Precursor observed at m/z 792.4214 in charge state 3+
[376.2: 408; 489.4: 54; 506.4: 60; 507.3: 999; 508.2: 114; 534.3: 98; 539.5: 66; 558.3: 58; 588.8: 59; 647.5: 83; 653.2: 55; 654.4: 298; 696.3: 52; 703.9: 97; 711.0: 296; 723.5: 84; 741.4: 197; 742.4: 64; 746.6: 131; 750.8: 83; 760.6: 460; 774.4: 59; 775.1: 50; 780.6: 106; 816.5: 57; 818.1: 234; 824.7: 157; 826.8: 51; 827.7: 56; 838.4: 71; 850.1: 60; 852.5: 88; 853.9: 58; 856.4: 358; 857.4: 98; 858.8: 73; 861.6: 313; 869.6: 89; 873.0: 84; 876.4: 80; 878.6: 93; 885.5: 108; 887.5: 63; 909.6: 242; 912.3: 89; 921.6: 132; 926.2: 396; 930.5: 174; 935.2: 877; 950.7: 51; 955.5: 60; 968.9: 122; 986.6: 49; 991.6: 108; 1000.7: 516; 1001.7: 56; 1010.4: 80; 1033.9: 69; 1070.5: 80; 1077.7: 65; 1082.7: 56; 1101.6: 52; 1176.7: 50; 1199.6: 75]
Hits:
  LHLGIPEAVFVEDVDSFMK(+229.16)	secure, 99%
Modified residues: a TMT 6/10/11-plex tag on K19; Formula: C107[13C]4H172N23[15N]O31S; Mass error: -0.9 ppm; Intensity explained: 71%; Bond coverage: 12 of 18; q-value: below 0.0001; From protein: Prefoldin subunit 3 (VBP1, P61758); Position in protein: 21-39; Precursor neutral mass: 2374.242 Da; Stretches of unproven order: L1-I5, E7-V9
Annotated peaks: 376.2 is y1 | 507.3 is y2 | 508.2 is y2 isotope | 534.3 is b5 | 539.5 is b10^2+ | 588.8 is b11^2+ | 654.4 is y3 | 711.0 is b13^2+ | 723.5 is y10^2+ | 741.4 is y4 | 760.6 is b14^2+ | 818.1 is b15^2+ | 838.4 is y5-H2O | 852.5 is b16-H2O^2+ | 856.4 is y5 | 857.4 is y5 isotope | 861.6 is b16^2+ | 873.0 is y13^2+ | 921.6 is y14^2+ | 926.2 is b17-H2O^2+ | 930.5 is b9 | 935.2 is b17^2+ | 955.5 is y6 | 991.6 is b18-H2O^2+ | 1000.7 is b18^2+ | 1070.5 is y7 | 1077.7 is b10 | 1176.7 is b11 | 1199.6 is y8

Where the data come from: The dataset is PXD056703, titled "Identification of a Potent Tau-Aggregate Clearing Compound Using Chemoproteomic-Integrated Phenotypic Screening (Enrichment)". The biological material was derived from Homo sapiens. The sample: strain: SH-SY5Y; material: cell lysate; extract: streptavidin enrichment of probe-labelled proteins. Enzymatic digestion was performed using trypsin. The fragmentation method was CID, and the measurements were made on Orbitrap Fusion Lumos. Low-resolution MS/MS; allow 0.5 m/z on fragment masses.